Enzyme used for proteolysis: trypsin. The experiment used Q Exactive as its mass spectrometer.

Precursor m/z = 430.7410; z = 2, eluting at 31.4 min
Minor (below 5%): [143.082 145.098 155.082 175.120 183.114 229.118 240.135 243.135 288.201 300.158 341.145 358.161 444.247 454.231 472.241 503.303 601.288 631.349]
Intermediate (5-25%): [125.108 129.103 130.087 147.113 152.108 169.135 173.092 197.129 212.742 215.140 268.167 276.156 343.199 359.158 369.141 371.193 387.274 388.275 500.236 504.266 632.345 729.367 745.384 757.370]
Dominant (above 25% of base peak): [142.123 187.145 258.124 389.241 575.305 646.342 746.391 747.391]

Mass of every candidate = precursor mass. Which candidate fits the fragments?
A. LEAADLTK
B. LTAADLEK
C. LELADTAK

LTAADLEK, choice B. Ion matches (b and y): 4 for A, 9 for B and 3 for C.

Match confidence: confident, 99%
Matched peaks:
  129.103 y1-H2O
  130.087 y1-NH3
  143.082 internal AA
  145.098 internal TA-CO
  147.113 y1
  155.082 internal TA-H2O
  173.092 internal TA
  187.145 a2
  197.129 b2-H2O
  215.140 b2
  229.118 internal DL
  243.135 internal LE
  268.167 b3-H2O
  276.156 y2
  300.158 internal ADL
  358.161 internal DLE
  359.158 internal TAAD
  371.193 internal AADL
  389.241 y3
  444.247 a5
  454.231 b5-H2O
  472.241 b5
  504.266 y4
  575.305 y5
  646.342 y6
  747.391 y7